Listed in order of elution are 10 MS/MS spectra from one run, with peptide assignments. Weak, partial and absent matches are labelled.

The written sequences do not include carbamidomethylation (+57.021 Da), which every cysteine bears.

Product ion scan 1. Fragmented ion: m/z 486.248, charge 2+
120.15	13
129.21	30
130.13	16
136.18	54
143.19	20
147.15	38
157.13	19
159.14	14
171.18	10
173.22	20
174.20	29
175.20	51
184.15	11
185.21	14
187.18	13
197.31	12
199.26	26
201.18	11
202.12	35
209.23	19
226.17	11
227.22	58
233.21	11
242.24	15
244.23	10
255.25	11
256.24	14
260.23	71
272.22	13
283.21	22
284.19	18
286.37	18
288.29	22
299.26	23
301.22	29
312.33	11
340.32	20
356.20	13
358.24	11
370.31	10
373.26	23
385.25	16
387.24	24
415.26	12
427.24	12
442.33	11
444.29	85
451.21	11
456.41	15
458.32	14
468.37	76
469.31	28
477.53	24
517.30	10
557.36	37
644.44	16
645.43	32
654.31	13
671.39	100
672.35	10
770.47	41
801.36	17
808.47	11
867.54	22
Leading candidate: NSVNLGPDR
Certainty: 0.99
Molecular formula: C39H66N14O15
Calculated monoisotopic mass: 970.4832 Da
Precursor neutral mass: 970.481 Da
Order not fixed by the main ion series: N1-S2, P7-D8
Peaks accounted for: y1-H2O (157.13), a2 (174.20), y1 (175.20), b2-H2O (184.15), b2 (202.12), y2-H2O (272.22), b3-H2O (283.21), b3 (301.22), y3 (387.24), b4 (415.26), y4-NH3 (427.24), y4 (444.29), parent-H2O(2+) (477.53), y5 (557.36), y6 (671.39), y6 isotope (672.35), y7 (770.47)

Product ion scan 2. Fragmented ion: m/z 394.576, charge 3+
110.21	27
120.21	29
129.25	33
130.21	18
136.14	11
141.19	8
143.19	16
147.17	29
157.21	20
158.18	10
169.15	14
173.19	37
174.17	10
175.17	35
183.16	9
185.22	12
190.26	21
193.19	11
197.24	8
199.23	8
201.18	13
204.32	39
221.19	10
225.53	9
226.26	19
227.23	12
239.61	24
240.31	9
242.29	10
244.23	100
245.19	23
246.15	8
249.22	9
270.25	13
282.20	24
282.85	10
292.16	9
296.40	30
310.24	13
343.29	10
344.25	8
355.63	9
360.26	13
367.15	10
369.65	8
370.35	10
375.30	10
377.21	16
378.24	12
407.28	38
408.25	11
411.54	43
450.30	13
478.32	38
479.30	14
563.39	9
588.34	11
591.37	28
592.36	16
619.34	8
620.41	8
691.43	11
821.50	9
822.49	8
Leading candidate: RIHALFTVPK
Certainty: 0.99
Molecular formula: C56H92N16O12
Calculated monoisotopic mass: 1180.7081 Da
Precursor neutral mass: 1180.706 Da
Order not fixed by the main ion series: R1-I2, L5-F6
Peaks accounted for: Imm-H (110.21), Imm-F (120.21), a1 or y1-H2O (129.25), y1 (147.17), b3(2+) (204.32), a2 (242.29), y2 (244.23), b2 (270.25), y5(2+) or b5(2+) (296.40), y3 (343.29), b6(2+) (369.65), b3 (407.28), b3 isotope (408.25), a4 (450.30), b4 (478.32), b4 isotope (479.30), y5 or b5 (591.37), b7-H2O (821.50)

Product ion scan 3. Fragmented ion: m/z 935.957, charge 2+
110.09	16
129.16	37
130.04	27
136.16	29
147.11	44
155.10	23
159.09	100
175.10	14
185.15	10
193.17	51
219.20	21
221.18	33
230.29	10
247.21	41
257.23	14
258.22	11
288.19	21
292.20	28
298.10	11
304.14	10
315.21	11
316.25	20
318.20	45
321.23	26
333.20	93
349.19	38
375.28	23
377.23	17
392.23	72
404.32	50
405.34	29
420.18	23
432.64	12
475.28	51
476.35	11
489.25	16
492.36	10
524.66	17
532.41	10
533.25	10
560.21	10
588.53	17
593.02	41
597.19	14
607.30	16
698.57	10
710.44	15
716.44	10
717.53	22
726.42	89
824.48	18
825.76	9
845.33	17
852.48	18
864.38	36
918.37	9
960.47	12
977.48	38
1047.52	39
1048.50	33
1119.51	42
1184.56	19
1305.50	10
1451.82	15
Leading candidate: GYAGAPGLHSDEQIAAWK
Certainty: 0.99
Molecular formula: C84H123N23O26
Calculated monoisotopic mass: 1869.9010 Da
Precursor neutral mass: 1869.899 Da
Order not fixed by the main ion series: G1-Y2, P6-L8, Q13-I14
Peaks accounted for: Imm-H (110.09), y1-H2O (129.16), Imm-Y (136.16), y1 (147.11), Imm-W (159.09), a2 (193.17), b2 (221.18), b3 (292.20), y2-H2O (315.21), y2-NH3 (316.25), a4 (321.23), y2 (333.20), b4 (349.19), a5 (392.23), y3 (404.32), b5 (420.18), y4 (475.28), y4 isotope (476.35), a6 (489.25), y10(2+) (593.02), y6 (716.44), y13-H2O(2+) (717.53), y13(2+) (726.42), b9 (824.48), y7 (845.33), y8 (960.47), y9 (1047.52), y9 isotope (1048.50), y10 (1184.56), y13 (1451.82)

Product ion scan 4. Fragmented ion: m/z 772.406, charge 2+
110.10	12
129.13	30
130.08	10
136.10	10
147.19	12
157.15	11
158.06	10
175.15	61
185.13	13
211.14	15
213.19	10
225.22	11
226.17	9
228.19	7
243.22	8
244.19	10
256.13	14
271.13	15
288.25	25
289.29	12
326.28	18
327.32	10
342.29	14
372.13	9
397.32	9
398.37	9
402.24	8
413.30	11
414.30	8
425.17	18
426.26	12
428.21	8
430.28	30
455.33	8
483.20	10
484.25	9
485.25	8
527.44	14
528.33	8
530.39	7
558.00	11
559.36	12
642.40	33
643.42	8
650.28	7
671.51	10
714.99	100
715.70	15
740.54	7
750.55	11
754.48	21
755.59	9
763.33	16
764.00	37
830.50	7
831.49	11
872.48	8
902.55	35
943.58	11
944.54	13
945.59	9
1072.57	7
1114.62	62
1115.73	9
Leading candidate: DSARPDETISLALR
Certainty: 0.99
Molecular formula: C64H110N20O24
Calculated monoisotopic mass: 1542.8002 Da
Precursor neutral mass: 1542.797 Da
Order not fixed by the main ion series: A3-R4, E7-T8, L11-A12, L13-R14
Peaks accounted for: y1-H2O (157.15), y1 or a2 (175.15), b2-H2O (185.13), b3-H2O (256.13), y2 (288.25), y3-NH3 (342.29), a4 (402.24), b4-NH3 (413.30), b4 (430.28), y4-NH3 (455.33), b5 (527.44), y10(2+) (558.00), y5 (559.36), b6 (642.40), b6 isotope (643.42), y12(2+) (671.51), y13(2+) (714.99), parent-H2O(2+) (763.33), b8 (872.48), y8 (902.55), b10 (1072.57), y10 (1114.62), y10 isotope (1115.73)

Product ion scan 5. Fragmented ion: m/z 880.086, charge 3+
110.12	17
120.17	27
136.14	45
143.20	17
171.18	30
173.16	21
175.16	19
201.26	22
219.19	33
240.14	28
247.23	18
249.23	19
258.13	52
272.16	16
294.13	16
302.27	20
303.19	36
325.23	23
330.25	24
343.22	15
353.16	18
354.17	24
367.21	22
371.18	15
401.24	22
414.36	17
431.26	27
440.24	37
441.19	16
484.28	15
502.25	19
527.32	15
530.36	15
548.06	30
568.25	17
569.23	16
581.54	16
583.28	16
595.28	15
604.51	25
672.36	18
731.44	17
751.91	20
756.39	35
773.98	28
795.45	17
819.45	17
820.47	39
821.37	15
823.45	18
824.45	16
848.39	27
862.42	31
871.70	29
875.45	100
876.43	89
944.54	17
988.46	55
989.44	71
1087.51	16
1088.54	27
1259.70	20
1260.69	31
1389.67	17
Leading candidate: FVGPGHSQGINLYLM[Oxidation]TSPEYHM[Oxidation]K
Certainty: 0.90
Molecular formula: C118H176N30O35S2
Calculated monoisotopic mass: 2637.2356 Da
Precursor neutral mass: 2637.236 Da
Order not fixed by the main ion series: F1-V2, G3-P4, G5-H6, S7-N11, Y13-S17, P18-Y20, M22-K23
Peaks accounted for: Imm-H (110.12), Imm-F (120.17), Imm-Y (136.14), a2 (219.19), b2 (247.23), y2 (294.13), b4 (401.24), y3 (431.26), b5-H2O (440.24), b11(2+) (548.06), b6 (595.28), b12(2+) (604.51), y6 (820.47), y6 isotope (821.37)

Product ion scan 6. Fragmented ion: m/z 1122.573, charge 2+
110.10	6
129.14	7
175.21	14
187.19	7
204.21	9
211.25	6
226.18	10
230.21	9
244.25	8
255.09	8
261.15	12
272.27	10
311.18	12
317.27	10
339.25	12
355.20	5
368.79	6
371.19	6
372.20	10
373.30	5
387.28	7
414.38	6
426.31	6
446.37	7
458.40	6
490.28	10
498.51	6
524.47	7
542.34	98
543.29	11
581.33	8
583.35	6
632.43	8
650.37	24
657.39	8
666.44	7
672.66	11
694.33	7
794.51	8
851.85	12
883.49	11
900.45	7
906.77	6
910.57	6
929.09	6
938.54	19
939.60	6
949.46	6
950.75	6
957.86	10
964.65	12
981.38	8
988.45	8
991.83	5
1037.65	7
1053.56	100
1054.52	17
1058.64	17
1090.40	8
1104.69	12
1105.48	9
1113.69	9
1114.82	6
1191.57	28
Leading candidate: DRPIVIMLDPGHGGEDPGAIGK
Certainty: 0.99
Molecular formula: C97H158N28O31S
Calculated monoisotopic mass: 2243.1369 Da
Precursor neutral mass: 2243.131 Da
Order not fixed by the main ion series: D1-R2, P3-V5, M7-L8, P10-G11, G13-E15, P17-A19, G21-K22
Peaks accounted for: Imm-H (110.10), y1-H2O (129.14), y2-NH3 (187.19), y2 (204.21), a2 (244.25), b2-NH3 (255.09), b2 (272.27), y3 (317.27), y4-NH3 (371.19), y6 (542.34), y6 isotope (543.29), b5 (581.33), y7 (657.39), a6 (666.44), b6 (694.33), y10-NH3 (883.49), y10 (900.45), a8 (910.57), b8 (938.54), b8 isotope (939.60), b19(2+) (964.65), y11 (1037.65), b9 (1053.56), b9 isotope (1054.52), parent-H2O(2+) (1113.69), y13 (1191.57)

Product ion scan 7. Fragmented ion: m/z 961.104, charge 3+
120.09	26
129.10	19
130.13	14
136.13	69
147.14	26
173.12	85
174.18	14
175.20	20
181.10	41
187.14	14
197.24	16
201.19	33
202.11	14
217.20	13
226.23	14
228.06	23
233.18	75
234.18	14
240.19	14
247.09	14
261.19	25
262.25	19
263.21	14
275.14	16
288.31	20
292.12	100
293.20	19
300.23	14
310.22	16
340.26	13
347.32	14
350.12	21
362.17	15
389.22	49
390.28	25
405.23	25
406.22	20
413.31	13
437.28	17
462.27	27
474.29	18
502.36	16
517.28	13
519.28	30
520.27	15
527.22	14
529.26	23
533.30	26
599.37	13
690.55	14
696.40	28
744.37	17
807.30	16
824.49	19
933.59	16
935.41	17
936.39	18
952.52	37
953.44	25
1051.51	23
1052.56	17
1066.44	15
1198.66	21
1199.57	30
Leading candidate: YQINPQGM[Oxidation]DTSSMDVFVQQYADTVK
Certainty: 0.50
Alternative assignments: YQINPQGMDTSSM[Oxidation]DVFVQQYADTVK, 0.45
Precursor neutral mass: 2880.290 Da
Peaks accounted for for the first candidate: Imm-F (120.09), y1-H2O (129.10), Imm-Y (136.13), y1 (147.14), b2-NH3 (275.14), b2 (292.12), y3 (347.32), b3 (405.23), y4 (462.27), b4 (519.28), y5 (533.30), y6 (696.40), b6 (744.37), y7 (824.49), y8 (952.52), y8 isotope (953.44), y9 (1051.51), y9 isotope (1052.56), y10 (1198.66)

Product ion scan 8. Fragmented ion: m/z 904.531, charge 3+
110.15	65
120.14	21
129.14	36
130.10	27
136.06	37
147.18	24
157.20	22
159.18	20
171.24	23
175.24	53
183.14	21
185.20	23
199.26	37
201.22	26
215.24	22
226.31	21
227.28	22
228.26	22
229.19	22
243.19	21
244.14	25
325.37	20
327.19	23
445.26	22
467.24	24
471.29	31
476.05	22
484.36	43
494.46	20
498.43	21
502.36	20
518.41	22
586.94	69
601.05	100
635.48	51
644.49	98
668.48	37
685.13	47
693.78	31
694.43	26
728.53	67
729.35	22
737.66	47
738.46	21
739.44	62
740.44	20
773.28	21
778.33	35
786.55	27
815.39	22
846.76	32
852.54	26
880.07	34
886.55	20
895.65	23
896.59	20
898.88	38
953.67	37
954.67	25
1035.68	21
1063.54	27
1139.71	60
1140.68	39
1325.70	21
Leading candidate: RPLKPGGIMLHSVSVGETLAAIPLVR
Certainty: 0.99
Molecular formula: C122H211N35O32S
Calculated monoisotopic mass: 2710.5680 Da
Precursor neutral mass: 2710.571 Da
Order not fixed by the main ion series: R1-G6, G7-M9, A21-I22, P23-V25
Peaks accounted for: Imm-H (110.15), a1 (129.14), y1-H2O (157.20), y1 (175.24), b6(2+) (325.37), b9(2+) (476.05), y4 (484.36), b11(2+) (601.05), b12(2+) (644.49), y6 (668.48), b13-H2O(2+) (685.13), b13(2+) (693.78), b14-H2O(2+) (728.53), b14(2+) (737.66), y7 (739.44), y7 isotope (740.44), b16(2+) (815.39), y8 (852.54), b17(2+) (880.07), parent-H2O(3+) (898.88), y9 (953.67), y9 isotope (954.67), a10 (1035.68), b10 (1063.54), y11 (1139.71), y11 isotope (1140.68), y13 (1325.70)

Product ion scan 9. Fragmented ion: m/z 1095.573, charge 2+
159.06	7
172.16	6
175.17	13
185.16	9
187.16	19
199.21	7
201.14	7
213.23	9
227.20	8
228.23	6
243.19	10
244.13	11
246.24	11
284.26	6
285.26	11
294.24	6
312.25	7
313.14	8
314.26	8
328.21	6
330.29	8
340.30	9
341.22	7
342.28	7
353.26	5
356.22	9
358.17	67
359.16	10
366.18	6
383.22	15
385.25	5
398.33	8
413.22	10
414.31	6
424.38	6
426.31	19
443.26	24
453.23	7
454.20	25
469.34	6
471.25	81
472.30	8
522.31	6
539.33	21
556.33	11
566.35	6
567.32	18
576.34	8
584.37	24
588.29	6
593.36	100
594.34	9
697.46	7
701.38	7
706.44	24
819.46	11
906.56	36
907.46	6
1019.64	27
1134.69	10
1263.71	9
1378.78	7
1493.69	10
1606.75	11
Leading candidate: DAGNIIIDDEDISLLPLHAR
Certainty: 0.99
Molecular formula: C95H156N26O33
Calculated monoisotopic mass: 2189.1328 Da
Precursor neutral mass: 2189.131 Da
Order not fixed by the main ion series: D1-A2, P16-L17
Peaks accounted for: a2 (159.06), y1 (175.17), b2 (187.16), b3 (244.13), y2 (246.24), a4 (330.29), b4 (358.17), b4 isotope (359.16), y3-NH3 (366.18), y3 (383.22), a5 (443.26), b5-H2O (453.23), b5-NH3 (454.20), b5 (471.25), b5 isotope (472.30), a6 (556.33), b6-H2O (566.35), b6-NH3 (567.32), y5-NH3 (576.34), b6 (584.37), y5 (593.36), y5 isotope (594.34), b7 (697.46), y6 (706.44), y7 (819.46), y8 (906.56), y8 isotope (907.46), y9 (1019.64), y10 (1134.69), y11 (1263.71), y12 (1378.78), y13 (1493.69), y14 (1606.75)

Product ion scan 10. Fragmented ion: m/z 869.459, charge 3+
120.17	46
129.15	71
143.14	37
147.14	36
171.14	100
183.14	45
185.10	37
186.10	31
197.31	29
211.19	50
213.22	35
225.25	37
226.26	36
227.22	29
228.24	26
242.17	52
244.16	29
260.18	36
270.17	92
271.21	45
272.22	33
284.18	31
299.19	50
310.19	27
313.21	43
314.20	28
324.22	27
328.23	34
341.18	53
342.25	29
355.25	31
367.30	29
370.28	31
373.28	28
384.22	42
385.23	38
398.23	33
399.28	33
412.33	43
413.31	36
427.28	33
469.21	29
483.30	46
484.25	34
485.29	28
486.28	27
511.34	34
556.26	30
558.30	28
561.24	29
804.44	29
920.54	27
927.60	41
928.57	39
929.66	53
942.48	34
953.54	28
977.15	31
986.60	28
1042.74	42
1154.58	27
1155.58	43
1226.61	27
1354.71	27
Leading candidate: RVLGLLLSGCSPEM[Oxidation]TARM[Oxidation]LGTGVR
Certainty: 0.50
Precursor neutral mass: 2605.355 Da
Peaks accounted for: a1 (129.15), b3(2+) (185.10), b5(2+) (270.17), y3-H2O (313.21), a3 (341.18), b17-H2O(2+) (920.54), b17(2+) (929.66)

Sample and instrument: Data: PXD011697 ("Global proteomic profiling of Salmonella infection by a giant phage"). This one is from Salmonella phage SPN3US. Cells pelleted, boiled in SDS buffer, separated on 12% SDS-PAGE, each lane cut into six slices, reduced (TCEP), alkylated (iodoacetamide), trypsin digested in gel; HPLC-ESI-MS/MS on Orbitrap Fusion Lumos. The sample: material: cells; medium: M9CA medium with glucose. The proteins had been digested by trypsin. The peptides were measured on Orbitrap Fusion Lumos. Low-resolution MS/MS; allow 0.5 m/z on fragment masses.